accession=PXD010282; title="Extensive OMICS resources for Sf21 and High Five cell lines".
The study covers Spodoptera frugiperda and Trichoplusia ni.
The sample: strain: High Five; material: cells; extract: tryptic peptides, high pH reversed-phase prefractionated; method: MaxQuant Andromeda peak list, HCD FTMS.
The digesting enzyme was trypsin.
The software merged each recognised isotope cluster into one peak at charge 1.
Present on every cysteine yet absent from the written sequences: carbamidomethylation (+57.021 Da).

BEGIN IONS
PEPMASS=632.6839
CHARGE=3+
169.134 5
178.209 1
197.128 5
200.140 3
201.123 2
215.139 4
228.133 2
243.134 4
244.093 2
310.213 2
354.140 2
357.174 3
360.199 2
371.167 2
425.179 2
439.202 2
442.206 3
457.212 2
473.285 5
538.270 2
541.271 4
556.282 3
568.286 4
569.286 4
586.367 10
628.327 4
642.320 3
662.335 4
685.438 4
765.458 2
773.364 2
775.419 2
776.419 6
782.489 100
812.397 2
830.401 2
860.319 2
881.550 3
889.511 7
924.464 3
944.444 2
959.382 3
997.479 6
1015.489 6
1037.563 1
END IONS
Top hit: ELMTVQQNAVPVLLQGR (confidence 99%)
Modified residues: none; Precursor mass error: +0.0 ppm; Explained intensity: 74%; Cleavages seen: 9 of 16; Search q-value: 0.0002; Protein's organism: Trichoplusia ni; Order not shown by the fragments: E1-L2, M3-Q7, Q15-R17
Assignments: y7 782.489, y5 586.367, b9 1015.489, b9-18 997.479, int VP 197.128, y4 473.285, int VP-28 169.134, b2 243.134, y6 685.438, a2 215.139, b5-18 556.282, y8 881.550, int QQNA 442.206, int VQ-28 200.140, b4-18 457.212, y3 360.199, int PVL 310.213, int VQ 228.133, y7-17 765.458, int TV 201.123, b7-18 812.397, b8 944.444, int QQN 371.167, b7 830.401